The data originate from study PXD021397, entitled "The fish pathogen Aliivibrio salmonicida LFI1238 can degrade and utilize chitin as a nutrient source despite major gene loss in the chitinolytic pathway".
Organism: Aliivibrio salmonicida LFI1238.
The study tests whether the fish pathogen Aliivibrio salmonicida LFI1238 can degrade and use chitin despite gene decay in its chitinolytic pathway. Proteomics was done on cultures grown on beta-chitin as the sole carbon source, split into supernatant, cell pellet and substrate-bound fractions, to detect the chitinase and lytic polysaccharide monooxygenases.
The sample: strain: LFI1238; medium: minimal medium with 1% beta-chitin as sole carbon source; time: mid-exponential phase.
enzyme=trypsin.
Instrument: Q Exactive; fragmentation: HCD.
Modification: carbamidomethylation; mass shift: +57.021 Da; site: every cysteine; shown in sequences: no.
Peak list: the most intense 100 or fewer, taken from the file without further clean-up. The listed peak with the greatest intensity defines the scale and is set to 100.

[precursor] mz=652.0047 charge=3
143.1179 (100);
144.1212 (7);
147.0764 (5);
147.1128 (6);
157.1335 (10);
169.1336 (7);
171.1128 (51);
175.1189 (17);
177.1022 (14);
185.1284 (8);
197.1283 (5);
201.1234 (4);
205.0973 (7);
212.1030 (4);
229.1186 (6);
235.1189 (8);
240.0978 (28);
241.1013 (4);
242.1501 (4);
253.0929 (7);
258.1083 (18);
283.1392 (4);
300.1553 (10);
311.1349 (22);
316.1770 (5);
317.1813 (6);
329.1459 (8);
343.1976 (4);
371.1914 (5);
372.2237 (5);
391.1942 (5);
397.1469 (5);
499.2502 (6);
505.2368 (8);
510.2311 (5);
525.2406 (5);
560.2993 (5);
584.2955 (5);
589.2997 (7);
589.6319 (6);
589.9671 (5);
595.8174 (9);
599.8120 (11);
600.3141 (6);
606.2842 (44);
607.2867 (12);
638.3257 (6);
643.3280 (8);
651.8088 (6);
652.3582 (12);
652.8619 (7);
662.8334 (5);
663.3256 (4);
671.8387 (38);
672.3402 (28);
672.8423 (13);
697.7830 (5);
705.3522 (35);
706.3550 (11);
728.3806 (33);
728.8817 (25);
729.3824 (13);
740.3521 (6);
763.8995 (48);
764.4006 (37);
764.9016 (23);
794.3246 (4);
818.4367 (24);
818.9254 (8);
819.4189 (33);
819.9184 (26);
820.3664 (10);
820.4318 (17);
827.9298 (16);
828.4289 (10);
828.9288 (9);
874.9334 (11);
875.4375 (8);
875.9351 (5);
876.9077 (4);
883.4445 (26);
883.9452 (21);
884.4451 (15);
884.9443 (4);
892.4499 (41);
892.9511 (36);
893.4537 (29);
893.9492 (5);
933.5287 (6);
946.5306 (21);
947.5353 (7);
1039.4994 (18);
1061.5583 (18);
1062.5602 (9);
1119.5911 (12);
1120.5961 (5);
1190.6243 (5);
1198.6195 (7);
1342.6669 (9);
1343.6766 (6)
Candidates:
1. AVEQALGSHDKLVTNSER 0.99
Modifications: none
Formula: C81H136N26O30
Cleavages seen: 15 of 17
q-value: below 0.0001
Protein match: Sialic acid synthase NeuB (neuB, B6EHB9)
Organism: Aliivibrio salmonicida
Labelled peaks: a2 = 143.1179, a2 isotope = 144.1212, int. AL-CO = 157.1335, b2 = 171.1128, y1 = 175.1189, int. AL = 185.1284, int. VT = 201.1234, int. VE = 229.1186, int. EQ-H2O = 240.0978, int. EQ-H2O isotope = 241.1013, int. ALG = 242.1501, int. HD = 253.0929, int. EQ = 258.1083, b3 = 300.1553, int. EQA-H2O = 311.1349, int. EQA = 329.1459, y3 = 391.1942, int. GSHD = 397.1469, b5 = 499.2502, y4 = 505.2368, y10^2+ = 599.8120, y10^2+ isotope = 600.3141, y5 = 606.2842, y5 isotope = 607.2867, y11^2+ = 643.3280, y12-H2O^2+ = 662.8334, y12-NH3^2+ = 663.3256, y12^2+ = 671.8387, y12^2+ isotope = 672.3402, y12^2+ 2nd isotope = 672.8423, y6 = 705.3522, y6 isotope = 706.3550, y13^2+ = 728.3806, y13^2+ isotope = 728.8817, y13^2+ 2nd isotope = 729.3824, y14^2+ = 763.8995, y14^2+ isotope = 764.4006, y14^2+ 2nd isotope = 764.9016, y7 = 818.4367, y15-H2O^2+ = 818.9254, y15-NH3^2+ = 819.4189, y15-NH3^2+ isotope = 819.9184, y15^2+ = 827.9298, y15^2+ isotope = 828.4289, y15^2+ 2nd isotope = 828.9288, y16-H2O^2+ = 883.4445, y16-H2O^2+ isotope = 883.9452, y16-H2O^2+ 2nd isotope = 884.4451, y16-H2O^2+ 3rd isotope = 884.9443, y16^2+ = 892.4499, y16^2+ isotope = 892.9511, y16^2+ 2nd isotope = 893.4537, y16^2+ 3rd isotope = 893.9492, y8 = 946.5306, y8 isotope = 947.5353, y9 = 1061.5583, y9 isotope = 1062.5602, y10 = 1198.6195, y12 = 1342.6669, y12 isotope = 1343.6766